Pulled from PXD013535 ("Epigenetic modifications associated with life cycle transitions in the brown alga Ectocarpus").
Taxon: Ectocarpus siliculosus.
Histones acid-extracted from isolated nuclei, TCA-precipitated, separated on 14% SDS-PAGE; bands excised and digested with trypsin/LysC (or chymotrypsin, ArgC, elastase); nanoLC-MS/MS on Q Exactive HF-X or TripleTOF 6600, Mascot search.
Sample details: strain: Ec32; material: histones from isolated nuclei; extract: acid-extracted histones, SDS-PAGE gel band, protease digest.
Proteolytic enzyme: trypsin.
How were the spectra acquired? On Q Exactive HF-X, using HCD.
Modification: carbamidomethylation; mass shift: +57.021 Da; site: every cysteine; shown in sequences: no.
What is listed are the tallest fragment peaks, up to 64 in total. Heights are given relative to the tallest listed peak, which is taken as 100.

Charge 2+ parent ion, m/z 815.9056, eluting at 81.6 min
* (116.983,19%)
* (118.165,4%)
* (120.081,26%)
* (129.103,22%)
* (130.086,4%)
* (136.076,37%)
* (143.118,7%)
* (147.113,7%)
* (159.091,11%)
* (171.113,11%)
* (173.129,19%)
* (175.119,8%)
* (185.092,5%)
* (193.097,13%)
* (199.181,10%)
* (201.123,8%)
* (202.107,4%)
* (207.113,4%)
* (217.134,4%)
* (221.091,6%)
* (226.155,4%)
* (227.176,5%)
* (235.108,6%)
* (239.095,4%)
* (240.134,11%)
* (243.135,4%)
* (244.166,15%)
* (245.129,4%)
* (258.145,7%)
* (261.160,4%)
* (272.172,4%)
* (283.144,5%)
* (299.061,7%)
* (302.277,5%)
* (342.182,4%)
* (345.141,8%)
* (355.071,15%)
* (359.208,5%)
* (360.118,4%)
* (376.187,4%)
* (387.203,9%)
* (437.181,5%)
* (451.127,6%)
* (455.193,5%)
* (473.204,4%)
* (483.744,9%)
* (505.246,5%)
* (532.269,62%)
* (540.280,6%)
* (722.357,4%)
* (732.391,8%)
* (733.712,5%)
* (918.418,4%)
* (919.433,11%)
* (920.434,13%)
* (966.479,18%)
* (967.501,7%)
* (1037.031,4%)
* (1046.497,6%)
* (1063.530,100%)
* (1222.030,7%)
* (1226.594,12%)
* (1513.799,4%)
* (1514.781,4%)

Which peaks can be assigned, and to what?
ion	m/z
y1 +R	175.119
y6	722.357
y8 +PF	966.479
y8++	483.744
y9 +P	1063.530
y9++	532.269
y10 +Y	1226.594
b2 +GL	171.113
b3 +S	258.145
y9-NH3	1046.497
b3-H2O	240.134
b4-H2O	387.203
a2	143.118
internal LS-CO	173.129
internal LS	201.123
internal SF-CO	207.113
internal PF-CO	217.134
internal SF	235.108
internal PF	245.129
internal PPF	342.182
internal FYPP	505.246
imm(F)	120.081
imm(Y)	136.076

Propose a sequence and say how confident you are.
GLSFYPPFQSFNAR
Est. probability: 99%

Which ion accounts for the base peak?
m/z 1063.530 represents y9, namely the last 9 residues (PPFQSFNAR), charge 1+.

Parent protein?
L-type lectin-like domain-containing protein (Esi_0000_0111, D8LAZ3), residues 54 to 67.

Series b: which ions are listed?
b2 and b3.